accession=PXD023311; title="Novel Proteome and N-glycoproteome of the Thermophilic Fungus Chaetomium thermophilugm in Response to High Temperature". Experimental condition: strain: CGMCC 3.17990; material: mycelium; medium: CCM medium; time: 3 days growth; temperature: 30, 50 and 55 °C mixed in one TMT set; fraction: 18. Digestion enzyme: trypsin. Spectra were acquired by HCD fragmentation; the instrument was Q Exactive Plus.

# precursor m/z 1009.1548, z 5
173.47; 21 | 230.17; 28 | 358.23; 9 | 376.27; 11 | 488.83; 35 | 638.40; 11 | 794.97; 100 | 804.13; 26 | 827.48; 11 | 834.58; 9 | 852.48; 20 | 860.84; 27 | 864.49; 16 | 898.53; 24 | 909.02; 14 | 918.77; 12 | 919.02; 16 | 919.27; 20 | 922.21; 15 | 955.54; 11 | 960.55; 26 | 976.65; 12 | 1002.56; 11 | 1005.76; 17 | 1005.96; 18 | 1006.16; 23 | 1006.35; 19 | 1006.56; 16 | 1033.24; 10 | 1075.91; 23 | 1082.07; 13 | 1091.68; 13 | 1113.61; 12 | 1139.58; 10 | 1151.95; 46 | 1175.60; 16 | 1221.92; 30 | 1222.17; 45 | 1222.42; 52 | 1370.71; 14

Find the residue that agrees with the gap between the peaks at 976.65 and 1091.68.
Gap 115.03: aspartate (D), residue mass 115.03.

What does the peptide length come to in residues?
Residue count: 36.

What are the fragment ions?
230.17 [whole tag], 358.23 [b1], 376.27 [y1], 488.83 [y5^2], 638.40 [y8^2], 794.97 [y11^2], 804.13 [b15^3], 827.48 [b5], 834.58 [y3], 852.48 [y12^2], 860.84 [b17^3], 864.49 [b11^2], 898.53 [b18^3], 909.02 [y13^2], 922.21 [b19^3], 955.54 [b6], 960.55 [b20^3], 976.65 [y5], 1005.76 [p-NH3^5], 1005.96 [p-NH3^5 iso1], 1006.16 [p-NH3^5 iso2], 1006.35 [p-NH3^5 iso3], 1075.91 [b23^3], 1082.07 [y16^2], 1091.68 [y6], 1113.61 [b24^3], 1139.58 [y17^2], 1151.95 [b25^3], 1370.71 [b10]

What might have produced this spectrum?
[TMT6plex]-QIENLQTQADK[TMT6plex]PIK[TMT6plex]DAVIADC[Carbamidomethyl]GELDPSEALDAATK[TMT6plex]K[TMT6plex]
Assignment confidence: very strong, 99%

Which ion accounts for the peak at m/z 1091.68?
The signal at m/z 1091.68 corresponds to y6, namely the last 6 residues (DAATKK), charge 1+.